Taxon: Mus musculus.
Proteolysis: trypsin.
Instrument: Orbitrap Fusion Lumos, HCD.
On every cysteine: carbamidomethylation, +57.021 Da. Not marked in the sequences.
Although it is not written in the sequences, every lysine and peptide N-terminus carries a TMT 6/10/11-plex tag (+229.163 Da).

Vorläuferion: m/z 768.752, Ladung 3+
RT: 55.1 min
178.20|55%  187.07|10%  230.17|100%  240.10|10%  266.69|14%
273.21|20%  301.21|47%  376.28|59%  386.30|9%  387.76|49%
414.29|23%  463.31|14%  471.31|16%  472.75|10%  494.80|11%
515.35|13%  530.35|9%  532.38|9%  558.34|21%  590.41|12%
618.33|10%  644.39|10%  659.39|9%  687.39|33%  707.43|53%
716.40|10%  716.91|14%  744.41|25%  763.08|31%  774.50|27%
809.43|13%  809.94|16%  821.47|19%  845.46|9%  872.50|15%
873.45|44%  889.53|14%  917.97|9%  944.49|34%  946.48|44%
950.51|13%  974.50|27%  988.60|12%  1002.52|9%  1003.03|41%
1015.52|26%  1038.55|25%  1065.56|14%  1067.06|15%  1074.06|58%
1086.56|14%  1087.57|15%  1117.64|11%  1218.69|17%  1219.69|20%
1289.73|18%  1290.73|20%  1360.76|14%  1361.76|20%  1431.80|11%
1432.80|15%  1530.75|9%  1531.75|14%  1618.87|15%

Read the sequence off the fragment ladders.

The precursor ion at m/z 768.752 carries charge 3+, so its neutral mass is 2303.234 Da.

With water plus a proton (19.018) as the starting point, the y ladder from the C-terminus reads:
y1 376.28: +357.26 = K(+229.16)
y2 532.38: +156.10 = R
y4 774.50: +242.12 = tentatively E + L/I, or N + Q, order unknown
y5 889.53: +115.03 = D
y6 988.60: +99.07 = V
y7 1117.64: +129.04 = E
y8 1218.69: +101.05 = T
y9 1289.73: +71.04 = A
y10 1360.76: +71.03 = A
y11 1431.80: +71.04 = A
Remainder from the last y ion to MH+: 872.44 = unidentified residues

b ions, from the N-terminus, starting at a proton (1.007):
b1 301.21: +300.20 = A with the terminal +229.16
b2 414.29: +113.08 = L/I
b3 471.31: +57.02 = G
b4 558.34: +87.03 = S
b5 687.39: +129.05 = E
b6 744.41: +57.02 = G
b7 873.45: +129.04 = E
b8 944.49: +71.04 = A
b9 1015.52: +71.03 = A
b10 1086.56: +71.04 = A
b? 1530.75: +444.19 = unidentified residues

Together the steps give ALGSEGEAAATEVD[242.12 Da]RK, with each open stretch written as its mass. L stands for leucine or isoleucine, which have the same mass.

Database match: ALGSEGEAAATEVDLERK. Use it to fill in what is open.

LE weighs 242.127, for the gap of 242.12.
Calculated mass 2303.237 Da; observed 2303.234 Da.

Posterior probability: 99%
Labelled peaks: 187.07 EG internal, 230.17 cleaved tag, 266.69 y2^2, 273.21 a1, 301.21 b1, 376.28 y1, 386.30 a2, 387.76 y4^2, 414.29 b2, 471.31 b3, 494.80 y6^2, 515.35 y2-NH3, 530.35 a4, 532.38 y2, 558.34 b4, 644.39 y3-NH3, 659.39 a5, 687.39 b5, 716.40 y11^2, 716.91 y11^2 iso1, 744.41 b6, 763.08 prec-NH3^3, 774.50 y4, 809.43 y13^2, 809.94 y13^2 iso1, 845.46 a7, 872.50 y5-NH3, 873.45 b7, 889.53 y5, 944.49 b8, 988.60 y6, 1002.52 y17^2, 1015.52 b9, 1086.56 b10, 1087.57 b10 iso1, 1117.64 y7, 1218.69 y8, 1219.69 y8 iso1, 1289.73 y9, 1290.73 y9 iso1, 1360.76 y10, 1361.76 y10 iso1, 1431.80 y11, 1432.80 y11 iso1, 1530.75 b14, 1531.75 b14 iso1